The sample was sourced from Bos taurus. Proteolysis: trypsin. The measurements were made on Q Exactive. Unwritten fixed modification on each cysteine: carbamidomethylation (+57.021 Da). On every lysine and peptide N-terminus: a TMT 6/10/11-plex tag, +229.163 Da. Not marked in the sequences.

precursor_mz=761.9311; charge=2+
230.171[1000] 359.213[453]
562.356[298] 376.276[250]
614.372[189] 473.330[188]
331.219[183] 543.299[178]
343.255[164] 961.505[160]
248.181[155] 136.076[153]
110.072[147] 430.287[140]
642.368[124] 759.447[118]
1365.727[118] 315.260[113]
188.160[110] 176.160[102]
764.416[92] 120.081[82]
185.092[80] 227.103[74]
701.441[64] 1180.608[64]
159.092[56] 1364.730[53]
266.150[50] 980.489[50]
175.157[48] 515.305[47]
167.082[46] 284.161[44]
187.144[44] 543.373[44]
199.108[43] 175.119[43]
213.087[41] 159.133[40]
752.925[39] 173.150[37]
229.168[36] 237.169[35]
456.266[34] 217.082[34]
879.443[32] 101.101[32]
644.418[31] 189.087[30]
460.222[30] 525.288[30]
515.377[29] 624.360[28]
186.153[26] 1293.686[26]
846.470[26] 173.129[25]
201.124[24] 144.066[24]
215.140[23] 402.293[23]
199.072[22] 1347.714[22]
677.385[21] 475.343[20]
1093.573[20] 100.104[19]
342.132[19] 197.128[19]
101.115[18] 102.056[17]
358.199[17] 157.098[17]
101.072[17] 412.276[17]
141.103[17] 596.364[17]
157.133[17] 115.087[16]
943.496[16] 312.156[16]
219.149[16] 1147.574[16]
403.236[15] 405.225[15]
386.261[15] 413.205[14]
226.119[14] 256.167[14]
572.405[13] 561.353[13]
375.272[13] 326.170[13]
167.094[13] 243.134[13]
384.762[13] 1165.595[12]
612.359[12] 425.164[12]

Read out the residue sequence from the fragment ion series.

For the precursor at m/z 761.9311 in charge state 2+, the neutral mass is 1521.848 Da.

y ions read from the C-terminal end; the starting point is water plus a proton (19.018):
y1 376.276: +357.258 = K(+229.16)
y2 562.356: +186.080 = W
y3 677.385: +115.029 = D
y4 764.416: +87.031 = S
y5 879.443: +115.027 = D
y6 980.489: +101.046 = T
y7 1093.573: +113.084 = L/I
y8 1180.608: +87.035 = S
What is left from the last y ion to MH+: 342.25 = L/I with the terminal +229.16

The b series is read from the N-terminus and starts from a proton (1.007):
b1 343.255: +342.248 = L/I with the terminal +229.16
b2 430.287: +87.032 = S
b3 543.373: +113.086 = L/I
b4 644.418: +101.045 = T
b5 759.447: +115.029 = D
b7 961.505: +202.058 = possibly A + M, or D + S
Gap between the last b ion and the whole peptide (MH+, less water): 543.34 = possibly K(+229.16) + W

Match = LSLTDSDWK, mass (calc.) = 1521.844 Da. Telling L from I takes more than these masses.

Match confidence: 0.99
Peak identities: 376.276 [y1 +K], 562.356 [y2 +W], 677.385 [y3 +D], 764.416 [y4 +S], 879.443 [y5 +D], 980.489 [y6 +T], 1093.573 [y7 +L], 1180.608 [y8 +S], 343.255 [b1 +L], 430.287 [b2 +S], 543.373 [b3 +L], 644.418 [b4 +T], 759.447 [b5 +D], 961.505 [b7 +SD], 412.276 [b2-H2O], 943.496 [b7-H2O], 315.260 [a1], 402.293 [a2], 515.377 [a3], 752.925 [precursor-H2O 2+], 159.092 [imm. W], 230.171 [cleaved tag]